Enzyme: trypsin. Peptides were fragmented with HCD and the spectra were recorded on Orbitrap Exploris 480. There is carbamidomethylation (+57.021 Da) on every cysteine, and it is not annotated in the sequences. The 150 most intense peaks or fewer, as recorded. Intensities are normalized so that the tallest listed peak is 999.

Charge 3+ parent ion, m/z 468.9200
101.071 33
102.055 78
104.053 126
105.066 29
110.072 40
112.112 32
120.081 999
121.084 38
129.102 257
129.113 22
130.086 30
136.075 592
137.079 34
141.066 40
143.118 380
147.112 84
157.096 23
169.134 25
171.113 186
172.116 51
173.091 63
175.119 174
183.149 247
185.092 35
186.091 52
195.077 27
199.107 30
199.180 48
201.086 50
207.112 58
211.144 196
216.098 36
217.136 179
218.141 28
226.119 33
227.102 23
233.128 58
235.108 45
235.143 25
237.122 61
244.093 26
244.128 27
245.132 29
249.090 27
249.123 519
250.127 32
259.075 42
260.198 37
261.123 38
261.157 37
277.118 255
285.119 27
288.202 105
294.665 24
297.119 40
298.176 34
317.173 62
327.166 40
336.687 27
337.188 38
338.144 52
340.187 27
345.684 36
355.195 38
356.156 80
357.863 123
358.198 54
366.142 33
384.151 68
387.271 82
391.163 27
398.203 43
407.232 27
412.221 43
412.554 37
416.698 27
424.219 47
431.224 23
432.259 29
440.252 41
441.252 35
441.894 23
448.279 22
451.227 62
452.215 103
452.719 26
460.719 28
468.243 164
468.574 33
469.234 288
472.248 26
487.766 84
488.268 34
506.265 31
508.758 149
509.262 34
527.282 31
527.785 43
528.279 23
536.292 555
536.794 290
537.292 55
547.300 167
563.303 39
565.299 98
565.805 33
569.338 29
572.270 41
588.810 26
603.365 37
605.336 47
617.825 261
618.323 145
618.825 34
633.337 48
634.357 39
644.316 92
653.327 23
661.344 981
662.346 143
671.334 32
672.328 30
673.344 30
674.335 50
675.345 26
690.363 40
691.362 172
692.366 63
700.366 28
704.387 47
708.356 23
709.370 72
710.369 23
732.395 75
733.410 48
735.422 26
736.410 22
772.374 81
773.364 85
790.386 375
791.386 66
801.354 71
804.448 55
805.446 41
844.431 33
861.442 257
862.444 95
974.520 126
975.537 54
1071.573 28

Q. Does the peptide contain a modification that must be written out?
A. Negative.

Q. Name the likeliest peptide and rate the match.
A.
#1 AVYPIESVRENK - 0.98

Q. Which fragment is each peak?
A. 102.055 immonium E; 129.102 y1-H2O; 129.113 immonium R; 130.086 y1-NH3; 136.075 immonium Y; 137.079 immonium Y M+1; 143.118 a2; 147.112 y1; 171.113 b2; 172.116 b2 M+1; 244.128 y2-NH3; 261.157 y2; 340.187 internal-PIE; 357.863 y9^3; 358.198 y9^3 M+1; 412.221 y10^3; 412.554 y10^3 M+1; 431.224 b4; 472.248 internal-ESVR; 487.766 y8^2; 488.268 y8^2 M+1; 527.282 y9-H2O^2; 527.785 y9-NH3^2; 536.292 y9^2; 536.794 y9^2 M+1; 537.292 y9^2 M+2; 617.825 y10^2; 618.323 y10^2 M+1; 618.825 y10^2 M+2; 732.395 y6; 861.442 y7; 862.444 y7 M+1; 974.520 y8; 1071.573 y9
Another precursor seems to contribute: FENCVIR/2 at m/z 469.23, with 175.119 y1; 277.118 b2; 288.202 y2; 387.271 y3; 391.163 b3; 547.300 y4; 661.344 y5; 790.386 y6